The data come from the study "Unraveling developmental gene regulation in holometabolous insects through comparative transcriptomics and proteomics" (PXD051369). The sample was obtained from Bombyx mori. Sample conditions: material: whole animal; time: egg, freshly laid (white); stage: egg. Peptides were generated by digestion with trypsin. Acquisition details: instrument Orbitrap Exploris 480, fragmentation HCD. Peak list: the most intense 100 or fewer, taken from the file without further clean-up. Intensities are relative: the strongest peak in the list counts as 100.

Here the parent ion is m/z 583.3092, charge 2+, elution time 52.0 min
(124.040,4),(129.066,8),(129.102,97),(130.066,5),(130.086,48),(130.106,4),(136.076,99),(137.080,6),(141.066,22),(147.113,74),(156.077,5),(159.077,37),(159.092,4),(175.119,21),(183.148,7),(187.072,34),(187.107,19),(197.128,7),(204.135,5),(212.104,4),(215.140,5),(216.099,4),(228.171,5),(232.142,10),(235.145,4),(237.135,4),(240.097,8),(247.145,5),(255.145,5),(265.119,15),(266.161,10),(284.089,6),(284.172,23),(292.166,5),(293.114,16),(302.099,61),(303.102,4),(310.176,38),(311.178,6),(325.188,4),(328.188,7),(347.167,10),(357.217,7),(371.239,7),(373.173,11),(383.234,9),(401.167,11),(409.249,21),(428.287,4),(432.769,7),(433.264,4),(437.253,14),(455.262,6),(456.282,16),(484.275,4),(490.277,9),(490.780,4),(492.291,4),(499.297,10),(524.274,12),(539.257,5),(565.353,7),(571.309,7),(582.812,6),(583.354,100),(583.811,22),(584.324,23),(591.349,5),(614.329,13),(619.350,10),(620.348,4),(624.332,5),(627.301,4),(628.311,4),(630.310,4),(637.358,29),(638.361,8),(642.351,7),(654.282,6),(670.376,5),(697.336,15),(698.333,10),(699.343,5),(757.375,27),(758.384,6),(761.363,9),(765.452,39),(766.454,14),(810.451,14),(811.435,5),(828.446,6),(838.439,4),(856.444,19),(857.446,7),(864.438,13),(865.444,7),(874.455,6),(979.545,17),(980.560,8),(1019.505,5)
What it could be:
  GEDVKLDVYK (confidence 99%)
Formula: C52H84N12O18
Mass error: +1.0 ppm
Explained intensity: 59%
Bond coverage: 8 of 9
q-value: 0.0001
Protein: Glutathione peroxidase (gpx, Q4H1F9)
Order not shown by the fragments: G1-E2
Fragment annotation: [(136.08, "imm Y"), (129.10, "y1-H2O"), (147.11, "y1"), (302.10, "b3"), (130.09, "y1-NH3"), (765.45, "y6"), (310.18, "y2"), (159.08, "a2"), (187.07, "b2"), (637.36, "y5"), (757.38, "b7"), (409.25, "y3"), (856.44, "b8"), (979.55, "y8"), (456.28, "int(DVKL)"), (766.45, "y6 iso1"), (524.27, "y4"), (373.17, "a4"), (401.17, "b4"), (619.35, "y5-H2O"), (383.23, "y6++"), (490.28, "y8++"), (638.36, "y5 iso1"), (432.77, "y7++"), (857.45, "b8 iso1"), (328.19, "int(LDV)"), (642.35, "b6"), (357.22, "int(KLD)"), (137.08, "imm Y iso1"), (758.38, "b7 iso1"), (311.18, "y2 iso1"), (828.45, "a8"), (284.09, "b3-H2O"), (292.17, "y2-H2O"), (624.33, "b6-H2O"), (1019.51, "b9"), (228.17, "int(VK)"), (130.11, "y1-H2O iso1"), (303.10, "b3 iso1"), (838.44, "b8-H2O"), (490.78, "y8++ iso1"), (620.35, "y5-H2O iso1")]